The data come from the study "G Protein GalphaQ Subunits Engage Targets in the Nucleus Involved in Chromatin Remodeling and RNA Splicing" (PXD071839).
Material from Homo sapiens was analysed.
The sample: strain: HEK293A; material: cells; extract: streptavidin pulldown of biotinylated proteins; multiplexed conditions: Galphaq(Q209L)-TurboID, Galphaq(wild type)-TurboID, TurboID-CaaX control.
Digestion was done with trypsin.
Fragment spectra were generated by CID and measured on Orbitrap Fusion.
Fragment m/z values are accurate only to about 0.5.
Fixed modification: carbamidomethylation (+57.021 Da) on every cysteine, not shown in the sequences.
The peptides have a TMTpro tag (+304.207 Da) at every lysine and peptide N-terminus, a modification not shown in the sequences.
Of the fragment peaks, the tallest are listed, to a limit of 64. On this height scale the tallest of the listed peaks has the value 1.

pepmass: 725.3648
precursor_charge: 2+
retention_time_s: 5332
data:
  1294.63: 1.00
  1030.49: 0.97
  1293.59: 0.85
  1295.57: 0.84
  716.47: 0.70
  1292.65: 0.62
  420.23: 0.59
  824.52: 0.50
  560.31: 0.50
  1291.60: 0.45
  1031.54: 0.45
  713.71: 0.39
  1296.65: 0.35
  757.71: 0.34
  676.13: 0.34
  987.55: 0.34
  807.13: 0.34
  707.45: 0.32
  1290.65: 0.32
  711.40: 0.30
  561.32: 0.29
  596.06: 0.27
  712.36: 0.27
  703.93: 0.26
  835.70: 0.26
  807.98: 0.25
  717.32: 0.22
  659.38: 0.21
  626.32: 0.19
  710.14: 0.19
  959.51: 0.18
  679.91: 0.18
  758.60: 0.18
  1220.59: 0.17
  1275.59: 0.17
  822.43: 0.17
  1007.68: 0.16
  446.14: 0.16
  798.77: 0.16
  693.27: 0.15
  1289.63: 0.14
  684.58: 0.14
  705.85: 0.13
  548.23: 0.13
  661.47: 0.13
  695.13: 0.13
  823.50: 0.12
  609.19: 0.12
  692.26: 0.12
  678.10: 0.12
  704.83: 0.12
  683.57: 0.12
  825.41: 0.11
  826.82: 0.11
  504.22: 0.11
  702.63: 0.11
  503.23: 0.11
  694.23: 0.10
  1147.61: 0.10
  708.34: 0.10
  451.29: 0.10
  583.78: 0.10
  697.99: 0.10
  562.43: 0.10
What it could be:
1) DAGYIYCQR [99%]
Modified residues: only the fixed ones | Cleavages seen: 8 of 8 | Protein match: DEP domain-containing protein 7 (DEPDC7, Q96QD5) | Position in protein: 446-454 | Protein's organism: Homo sapiens | Measured neutral mass: 1448.715 Da
Peak annotations: b1 (420.23); b3 (548.23); y4 (626.32); b4 (711.40); parent-H2O^2+ (716.47); b5 (824.52); b5 isotope (825.41); y7 (959.51); b6 (987.55); y8 (1030.49); y8 isotope (1031.54); b7 (1147.61); b8 (1275.59)